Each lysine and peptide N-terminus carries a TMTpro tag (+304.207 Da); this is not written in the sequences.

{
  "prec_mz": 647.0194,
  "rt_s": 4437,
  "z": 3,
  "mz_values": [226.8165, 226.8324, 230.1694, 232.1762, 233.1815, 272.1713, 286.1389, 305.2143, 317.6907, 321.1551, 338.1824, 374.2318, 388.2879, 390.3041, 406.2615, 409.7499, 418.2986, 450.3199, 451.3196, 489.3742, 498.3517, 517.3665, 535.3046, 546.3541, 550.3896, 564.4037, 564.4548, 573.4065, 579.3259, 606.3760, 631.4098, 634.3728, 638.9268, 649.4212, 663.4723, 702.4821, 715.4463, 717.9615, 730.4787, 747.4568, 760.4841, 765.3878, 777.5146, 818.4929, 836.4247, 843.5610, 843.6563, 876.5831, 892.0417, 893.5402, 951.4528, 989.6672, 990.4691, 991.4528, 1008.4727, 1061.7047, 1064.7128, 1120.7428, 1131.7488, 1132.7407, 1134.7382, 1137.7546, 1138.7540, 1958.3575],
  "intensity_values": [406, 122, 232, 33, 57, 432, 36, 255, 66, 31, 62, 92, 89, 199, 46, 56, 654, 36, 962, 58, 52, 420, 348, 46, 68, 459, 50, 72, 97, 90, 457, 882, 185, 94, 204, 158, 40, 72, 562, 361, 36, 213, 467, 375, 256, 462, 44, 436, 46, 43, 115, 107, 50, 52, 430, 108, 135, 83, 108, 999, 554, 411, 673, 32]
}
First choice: TEVIALGDAGEQLYR
Est. probability: 0.99
Mods: only the fixed ones
Theoretical neutral mass: 1938.0383 Da
Measured neutral mass: 1938.036 Da
Fragment assignments: y2 = 338.1824 | y4 = 579.3259 | y6 = 765.3878 | y7 = 836.4247 | y8 = 951.4528 | y9 = 1008.4727 | b1 = 406.2615 | b2 = 535.3046 | b3 = 634.3728 | b4 = 747.4568 | b5 = 818.4929 | y2-NH3 = 321.1551 | y9-H2O = 990.4691 | y9-NH3 = 991.4528 | a3 = 606.3760 | LGD internal = 286.1389 | intact tag = 305.2143

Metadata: Digestion: trypsin. Recorded on Orbitrap Fusion Lumos.